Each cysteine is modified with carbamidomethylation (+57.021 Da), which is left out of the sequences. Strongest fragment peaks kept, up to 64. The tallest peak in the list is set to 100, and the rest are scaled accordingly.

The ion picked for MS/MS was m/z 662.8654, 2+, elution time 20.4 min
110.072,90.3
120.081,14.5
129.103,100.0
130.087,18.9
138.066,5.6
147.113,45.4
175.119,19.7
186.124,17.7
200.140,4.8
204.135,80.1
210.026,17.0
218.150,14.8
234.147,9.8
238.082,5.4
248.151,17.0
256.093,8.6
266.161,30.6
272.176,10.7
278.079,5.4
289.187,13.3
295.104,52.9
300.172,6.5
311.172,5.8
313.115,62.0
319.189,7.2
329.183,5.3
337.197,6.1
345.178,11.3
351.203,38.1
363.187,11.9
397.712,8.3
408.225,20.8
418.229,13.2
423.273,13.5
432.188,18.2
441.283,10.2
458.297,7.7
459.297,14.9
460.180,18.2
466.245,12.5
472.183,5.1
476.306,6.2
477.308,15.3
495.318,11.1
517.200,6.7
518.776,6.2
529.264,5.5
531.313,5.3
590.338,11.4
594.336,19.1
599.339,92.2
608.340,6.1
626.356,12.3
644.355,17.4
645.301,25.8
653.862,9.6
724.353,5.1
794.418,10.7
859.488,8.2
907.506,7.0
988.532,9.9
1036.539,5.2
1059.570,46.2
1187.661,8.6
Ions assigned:
147.113: y1
218.150: y2
289.187: y3
418.229: y4
531.313: y5
859.488: y9
988.532: y10
1059.570: y11
1187.661: y12
594.336: y12^2
266.161: b2
337.197: b3
466.245: b4
794.418: b8
397.712: b8^2
907.506: b9
1036.539: b10
518.776: b10^2
129.103: y1-18
130.087: y1-17
200.140: y2-18
248.151: b2-18
319.189: b3-18
653.862: p-18^2
311.172: internal KAE-18
329.183: internal KAE
110.072: imm(H)
Best candidate: HKAESGALIEAAK
P(correct): 0.99
Could also be: none close
Modified residues: none
Chemical formula: C57H97N17O19
Calculated mass: 1323.7147 Da
Protein match: CCR4-NOT transcription complex subunit 10 (CNOT10, Q9H9A5)
Position in protein: 203-215
Taxon: Homo sapiens
Stretches of unproven order: S5-L8

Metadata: Sampled organism(s): Homo sapiens. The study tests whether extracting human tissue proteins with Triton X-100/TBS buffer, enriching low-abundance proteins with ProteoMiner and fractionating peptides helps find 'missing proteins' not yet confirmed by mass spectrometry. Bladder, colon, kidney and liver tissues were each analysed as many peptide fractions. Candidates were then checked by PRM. Sample details: material: liver tissue; method: LC-MS/MS, Q Exactive HF. Peptide fragmentation: HCD.